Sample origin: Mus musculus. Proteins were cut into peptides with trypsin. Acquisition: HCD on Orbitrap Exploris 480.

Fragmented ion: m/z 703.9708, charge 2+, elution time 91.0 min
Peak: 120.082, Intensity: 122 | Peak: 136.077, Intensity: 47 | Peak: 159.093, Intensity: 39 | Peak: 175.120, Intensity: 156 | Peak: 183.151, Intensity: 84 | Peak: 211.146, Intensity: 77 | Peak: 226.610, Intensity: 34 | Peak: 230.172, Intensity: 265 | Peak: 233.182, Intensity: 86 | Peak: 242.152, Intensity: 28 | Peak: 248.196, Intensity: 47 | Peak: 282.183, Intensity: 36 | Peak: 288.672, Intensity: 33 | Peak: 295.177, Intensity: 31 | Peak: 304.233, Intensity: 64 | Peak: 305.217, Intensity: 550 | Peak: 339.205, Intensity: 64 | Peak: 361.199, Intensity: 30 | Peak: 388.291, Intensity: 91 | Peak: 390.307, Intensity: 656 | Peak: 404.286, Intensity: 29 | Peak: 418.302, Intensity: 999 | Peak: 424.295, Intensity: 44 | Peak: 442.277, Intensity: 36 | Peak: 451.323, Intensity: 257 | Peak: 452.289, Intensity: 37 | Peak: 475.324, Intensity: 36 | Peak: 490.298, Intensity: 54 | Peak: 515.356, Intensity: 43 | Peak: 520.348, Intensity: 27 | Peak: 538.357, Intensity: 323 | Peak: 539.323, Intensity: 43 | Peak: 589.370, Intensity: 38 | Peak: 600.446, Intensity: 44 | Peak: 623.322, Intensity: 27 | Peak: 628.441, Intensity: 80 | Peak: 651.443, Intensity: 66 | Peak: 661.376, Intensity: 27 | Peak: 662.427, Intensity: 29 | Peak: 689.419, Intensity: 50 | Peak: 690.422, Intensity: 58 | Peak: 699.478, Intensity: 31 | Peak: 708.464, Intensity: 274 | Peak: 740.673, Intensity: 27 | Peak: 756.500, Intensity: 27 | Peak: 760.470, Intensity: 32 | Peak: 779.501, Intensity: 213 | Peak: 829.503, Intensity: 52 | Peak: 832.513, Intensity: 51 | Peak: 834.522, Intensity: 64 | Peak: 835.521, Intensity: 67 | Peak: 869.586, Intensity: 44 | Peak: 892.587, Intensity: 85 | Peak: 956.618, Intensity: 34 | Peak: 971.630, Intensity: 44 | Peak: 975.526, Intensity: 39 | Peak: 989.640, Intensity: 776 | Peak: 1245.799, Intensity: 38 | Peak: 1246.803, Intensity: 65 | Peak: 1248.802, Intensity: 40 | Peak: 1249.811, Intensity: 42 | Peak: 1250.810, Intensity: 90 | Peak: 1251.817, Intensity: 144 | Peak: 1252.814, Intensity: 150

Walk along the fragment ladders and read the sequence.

Precursor at m/z 703.9708 and 2+, hence neutral mass 1405.927 Da.

y ladder (C-terminus first), start = water + proton (19.018):
y1 451.323: +432.305 = K(+304.21)
y2 538.357: +87.034 = S
y3 651.443: +113.086 = L/I
y4 708.464: +57.021 = G
y5 779.501: +71.037 = A
y6 892.587: +113.086 = L/I
y7 989.640: +97.053 = P
Delta mass, final y ion to intact peptide (MH+): 417.29 = L/I with the terminal +304.21

Reading from the N-terminal end, the b series starts at a proton (1.007):
b1 418.302: +417.295 = L/I with the terminal +304.21
b2 515.356: +97.054 = P
b3 628.441: +113.085 = L/I
b4 699.478: +71.037 = A
b5 756.500: +57.022 = G
b6 869.586: +113.086 = L/I
b7 956.618: +87.032 = S
Delta mass, final b ion to full peptide (MH+ minus water): 432.31 = K(+304.21)

The matched peptide is (+304.21)-IPLAGLSK(+304.21), calculated mass 1405.915 Da. The mass differences alone cannot distinguish L from I.

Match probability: 99%
Marked peaks:
y1 451.32
y2 538.36
y3 651.44
y4 708.46
y5 779.50
y6 892.59
y7 989.64
b1 418.30
b2 515.36
b3 628.44
b4 699.48
b5 756.50
b6 869.59
b7 956.62
y2-18 520.35
y7-18 971.63
a1 390.31
a3 600.45
int PL-28 183.15
int PL 211.15
int LAG 242.15
int PLA 282.18
int PLAG 339.21
int PLAGL 452.29
int PLAGLS 539.32
whole tag 305.22